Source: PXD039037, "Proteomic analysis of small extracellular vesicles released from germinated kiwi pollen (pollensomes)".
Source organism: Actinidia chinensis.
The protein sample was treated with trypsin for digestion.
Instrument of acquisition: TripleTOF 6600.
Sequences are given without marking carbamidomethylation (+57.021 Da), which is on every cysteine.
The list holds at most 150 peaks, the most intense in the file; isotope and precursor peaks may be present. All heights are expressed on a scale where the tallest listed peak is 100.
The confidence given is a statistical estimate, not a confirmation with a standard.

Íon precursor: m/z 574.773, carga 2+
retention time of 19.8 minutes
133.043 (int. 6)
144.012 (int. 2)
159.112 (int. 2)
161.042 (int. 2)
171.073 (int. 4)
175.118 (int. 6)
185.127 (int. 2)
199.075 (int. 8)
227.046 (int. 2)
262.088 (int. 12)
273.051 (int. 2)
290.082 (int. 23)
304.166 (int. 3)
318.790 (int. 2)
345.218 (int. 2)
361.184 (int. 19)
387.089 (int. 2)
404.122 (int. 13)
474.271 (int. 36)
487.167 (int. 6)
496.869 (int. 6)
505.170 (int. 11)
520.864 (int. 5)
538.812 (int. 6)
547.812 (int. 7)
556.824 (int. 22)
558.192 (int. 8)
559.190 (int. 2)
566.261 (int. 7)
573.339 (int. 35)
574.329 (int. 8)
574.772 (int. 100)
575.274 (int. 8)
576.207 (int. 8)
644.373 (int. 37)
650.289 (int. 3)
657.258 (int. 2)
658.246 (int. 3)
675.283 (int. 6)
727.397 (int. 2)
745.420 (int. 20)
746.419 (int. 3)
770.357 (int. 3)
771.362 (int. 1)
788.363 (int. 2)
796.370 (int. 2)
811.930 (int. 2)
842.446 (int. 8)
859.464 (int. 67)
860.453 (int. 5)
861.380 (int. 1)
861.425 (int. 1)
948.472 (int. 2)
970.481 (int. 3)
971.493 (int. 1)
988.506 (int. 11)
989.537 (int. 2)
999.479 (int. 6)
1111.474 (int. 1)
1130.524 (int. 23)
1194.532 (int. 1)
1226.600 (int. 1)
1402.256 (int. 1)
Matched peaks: y1 +R at 175.118; y2 +E at 304.166; y3 +G at 361.184; y4 +L at 474.271; y6 +AV at 644.373; y7 +T at 745.420; y8 +N at 859.464; y9 +E at 988.506; b2 +CE at 290.082; b3 +N at 404.122; b4 +T at 505.170; b6 +AV at 675.283; b7 +L at 788.363; y7-H2O at 727.397; y8-NH3 at 842.446; y9-H2O at 970.481; b4-H2O at 487.167; b5-H2O at 558.192; b6-H2O at 657.258; b6-NH3 at 658.246; b7-H2O at 770.357; a1 at 133.043; a2 at 262.088; precursor-NH3²⁺ at 566.261; precursor²⁺ at 574.772; precursor²⁺ isotope at 575.274; y7 isotope at 746.419; b7-H2O isotope at 771.362; y9-H2O isotope at 971.493
Interpretation: CENTAVLGER (prob. 99%)
Modified residues: only the fixed ones
Chemical formula: C45H77N15O18S
Cleavages seen: 8 of 9
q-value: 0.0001
Precursor neutral mass: 1147.531 Da
Order not shown by the fragments: A5-V6